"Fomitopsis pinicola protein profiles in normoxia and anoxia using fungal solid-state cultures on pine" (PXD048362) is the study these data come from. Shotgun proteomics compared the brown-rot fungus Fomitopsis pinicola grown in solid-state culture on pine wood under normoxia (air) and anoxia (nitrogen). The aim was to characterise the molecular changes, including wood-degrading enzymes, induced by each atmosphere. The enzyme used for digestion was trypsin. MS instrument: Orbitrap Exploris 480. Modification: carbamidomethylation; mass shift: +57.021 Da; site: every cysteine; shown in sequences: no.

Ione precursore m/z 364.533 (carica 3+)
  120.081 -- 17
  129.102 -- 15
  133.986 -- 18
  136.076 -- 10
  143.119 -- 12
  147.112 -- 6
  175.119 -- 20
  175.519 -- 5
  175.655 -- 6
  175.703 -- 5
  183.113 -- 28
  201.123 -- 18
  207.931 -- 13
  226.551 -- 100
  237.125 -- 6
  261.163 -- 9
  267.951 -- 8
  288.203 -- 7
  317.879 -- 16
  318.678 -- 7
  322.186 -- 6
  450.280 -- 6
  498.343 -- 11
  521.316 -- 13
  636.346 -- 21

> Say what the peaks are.
Imm-F at 120.081; y1 at 175.119; y4++ at 261.163; y5++ at 318.678; y3 at 450.280; y4 at 521.316; y5 at 636.346

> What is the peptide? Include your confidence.
QVDLDAFKR, very high

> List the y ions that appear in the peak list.
y1, y3, y4 and y5.